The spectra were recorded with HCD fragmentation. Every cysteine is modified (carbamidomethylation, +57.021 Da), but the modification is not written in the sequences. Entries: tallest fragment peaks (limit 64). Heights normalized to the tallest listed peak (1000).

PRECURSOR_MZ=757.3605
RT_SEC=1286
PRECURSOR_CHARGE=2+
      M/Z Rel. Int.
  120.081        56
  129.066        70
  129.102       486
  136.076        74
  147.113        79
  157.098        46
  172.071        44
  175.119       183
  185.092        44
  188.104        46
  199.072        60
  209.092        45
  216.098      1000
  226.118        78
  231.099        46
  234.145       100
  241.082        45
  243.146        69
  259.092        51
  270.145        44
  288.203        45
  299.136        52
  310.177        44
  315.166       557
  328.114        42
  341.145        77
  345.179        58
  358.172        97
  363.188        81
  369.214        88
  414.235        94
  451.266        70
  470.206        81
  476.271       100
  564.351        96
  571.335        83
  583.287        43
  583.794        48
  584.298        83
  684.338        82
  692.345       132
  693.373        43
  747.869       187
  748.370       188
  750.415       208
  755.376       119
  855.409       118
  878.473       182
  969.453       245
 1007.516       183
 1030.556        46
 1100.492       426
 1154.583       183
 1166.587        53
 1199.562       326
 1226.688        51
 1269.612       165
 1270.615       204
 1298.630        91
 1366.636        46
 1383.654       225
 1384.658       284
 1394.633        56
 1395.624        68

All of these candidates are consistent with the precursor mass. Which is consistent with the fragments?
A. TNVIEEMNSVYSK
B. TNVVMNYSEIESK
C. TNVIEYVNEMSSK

The answer is TNVVMNYSEIESK, option B. Match counts for b and y ions: 6 for A, 13 for B and 6 for C.

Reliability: 0.99
Peak labels:
147.113 y1
234.145 y2
363.188 y3
476.271 y4
692.345 y6
855.409 y7
969.453 y8
1100.492 y9
1199.562 y10
1298.630 y11
216.098 b2
315.166 b3
414.235 b4
129.102 y1-18
345.179 y3-18
199.072 b2-17
188.104 a2
136.076 imm. Y
Likely co-fragmented peptide: KNDFEQGELYLR (2+, m/z 756.38): y1 175.119, b2 243.146, y2 288.203, b3 358.172, y3 451.266, y4 564.351, y6 750.415, y7 878.473, y8 1007.516, y9 1154.583, y10 1269.612, y11 1383.654